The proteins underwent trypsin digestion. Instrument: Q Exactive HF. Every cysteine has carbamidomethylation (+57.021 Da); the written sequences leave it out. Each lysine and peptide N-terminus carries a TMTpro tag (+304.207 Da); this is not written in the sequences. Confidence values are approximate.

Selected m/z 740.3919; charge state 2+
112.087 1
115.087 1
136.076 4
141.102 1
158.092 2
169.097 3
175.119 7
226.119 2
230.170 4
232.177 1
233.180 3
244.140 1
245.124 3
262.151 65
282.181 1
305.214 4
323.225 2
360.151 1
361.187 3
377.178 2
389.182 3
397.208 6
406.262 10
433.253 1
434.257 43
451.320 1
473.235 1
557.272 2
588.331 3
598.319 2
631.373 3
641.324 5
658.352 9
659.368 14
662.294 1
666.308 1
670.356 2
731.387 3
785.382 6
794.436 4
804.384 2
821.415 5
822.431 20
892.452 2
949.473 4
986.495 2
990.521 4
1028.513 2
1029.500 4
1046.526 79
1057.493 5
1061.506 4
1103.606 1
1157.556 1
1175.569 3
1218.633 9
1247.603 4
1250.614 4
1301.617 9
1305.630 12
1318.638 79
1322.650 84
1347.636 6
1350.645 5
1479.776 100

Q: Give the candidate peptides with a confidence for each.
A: EPGAYPALDSR
Est. probability: 99%
Also possible: none close

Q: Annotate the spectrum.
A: 1479.776 (parent), 1046.526 (y10), 262.151 (y2), 434.257 (b1), 822.431 (b5), 659.368 (b4), 406.262 (a1), 658.352 (y6), 1218.633 (b9), 175.119 (y1), 397.208 (int(PALD)), 641.324 (y6-NH3), 821.415 (y7), 305.214 (cleaved tag), 1029.500 (y10-NH3), 794.436 (a5), 990.521 (b7), 949.473 (y9), 136.076 (immonium Y), 389.182 (int(PGAY)), 631.373 (a4), 245.124 (y2-NH3), 731.387 (parent-H2O^2+), 169.097 (int(PA)), 588.331 (b3), 226.119 (int(PGA)), 892.452 (y8), 377.178 (y3), 158.092 (y1-NH3), 1028.513 (y10-H2O), 557.272 (int(PGAYPA)), 804.384 (y7-NH3), 360.151 (y3-NH3), 282.181 (int(PAL)), 244.140 (y2-H2O), 112.087 (immonium R-NH3), 141.102 (int(PA-CO)), 1103.606 (b8), 473.235 (y4-NH3)

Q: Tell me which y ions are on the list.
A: y1, y2, y3, y6, y7, y8, y9 and y10.

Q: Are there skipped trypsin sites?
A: The peptide contains none.

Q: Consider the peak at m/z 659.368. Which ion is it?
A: Peak m/z 659.368 -> b4: the first 4 residues (EPGA), charge 1+.

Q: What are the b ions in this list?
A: b1, b3, b4, b5, b7, b8 and b9.